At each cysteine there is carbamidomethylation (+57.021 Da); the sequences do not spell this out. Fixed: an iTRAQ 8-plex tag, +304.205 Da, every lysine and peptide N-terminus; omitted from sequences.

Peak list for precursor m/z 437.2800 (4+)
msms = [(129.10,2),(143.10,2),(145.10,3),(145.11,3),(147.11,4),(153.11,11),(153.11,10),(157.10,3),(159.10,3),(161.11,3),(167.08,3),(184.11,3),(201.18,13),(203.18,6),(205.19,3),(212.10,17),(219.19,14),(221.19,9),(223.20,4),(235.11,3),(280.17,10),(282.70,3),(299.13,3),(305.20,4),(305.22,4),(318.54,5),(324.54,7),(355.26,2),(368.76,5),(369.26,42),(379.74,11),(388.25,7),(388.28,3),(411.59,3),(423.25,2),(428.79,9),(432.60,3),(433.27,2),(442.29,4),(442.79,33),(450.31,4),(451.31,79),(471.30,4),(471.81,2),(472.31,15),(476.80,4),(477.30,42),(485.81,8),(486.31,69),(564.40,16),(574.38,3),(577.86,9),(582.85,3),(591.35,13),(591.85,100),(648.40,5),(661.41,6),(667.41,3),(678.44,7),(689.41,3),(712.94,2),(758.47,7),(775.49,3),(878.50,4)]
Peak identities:
- y1, 451.31
- y2, 564.40
- y2(2+), 282.70
- y3, 678.44
- y4, 775.49
- y4(2+), 388.25
- b1(2+), 369.26
- b2(2+), 442.79
- b3(2+), 486.31
- b5(2+), 591.85
- b6(2+), 648.40
- y3-NH3, 661.41
- y4-NH3, 758.47
- y4-NH3(2+), 379.74
- y5-NH3(2+), 423.25
- b3-H2O(2+), 477.30
- b5-H2O(2+), 582.85
- PN-CO internal, 184.11
- PN internal, 212.10
- FS internal, 235.11
- SPN internal, 299.13
- cleaved tag, 305.22
Candidates:
* KFSPNIK (prob. 0.99)
Modified residues: only the fixed ones
Explained intensity: 67%

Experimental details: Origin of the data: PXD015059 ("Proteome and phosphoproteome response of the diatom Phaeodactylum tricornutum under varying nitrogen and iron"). The sample analysed here came from Phaeodactylum tricornutum. The sample: material: cells; fraction: fraction 3. Which instrument? LTQ Orbitrap Velos.